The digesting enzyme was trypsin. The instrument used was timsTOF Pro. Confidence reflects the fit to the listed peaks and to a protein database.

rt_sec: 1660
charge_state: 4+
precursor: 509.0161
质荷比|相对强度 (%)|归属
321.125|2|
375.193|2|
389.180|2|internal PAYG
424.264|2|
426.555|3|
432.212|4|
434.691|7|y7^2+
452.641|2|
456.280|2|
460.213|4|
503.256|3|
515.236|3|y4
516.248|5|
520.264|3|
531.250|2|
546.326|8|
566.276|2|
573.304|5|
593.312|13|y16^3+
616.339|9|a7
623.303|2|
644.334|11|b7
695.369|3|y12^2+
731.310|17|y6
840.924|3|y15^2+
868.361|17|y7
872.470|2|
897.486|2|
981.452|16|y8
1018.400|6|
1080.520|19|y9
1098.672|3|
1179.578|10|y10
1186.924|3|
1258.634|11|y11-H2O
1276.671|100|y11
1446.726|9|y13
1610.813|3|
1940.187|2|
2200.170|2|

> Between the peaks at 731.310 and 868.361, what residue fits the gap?
gap=137.051; residue=histidine (H); residue mass=137.059

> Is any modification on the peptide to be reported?
Yes. To be listed: carbamidomethylation on C17.

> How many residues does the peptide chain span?
Number of residues: 19.

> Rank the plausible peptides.
  AIAPAYGIPVVLHTDHC(+57.02)AK [high]

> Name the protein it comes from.
Fructose-bisphosphate aldolase (PDIGIT_LOCUS13135, A0A9W4UQG6), residues 96 to 114.

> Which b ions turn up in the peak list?
b7.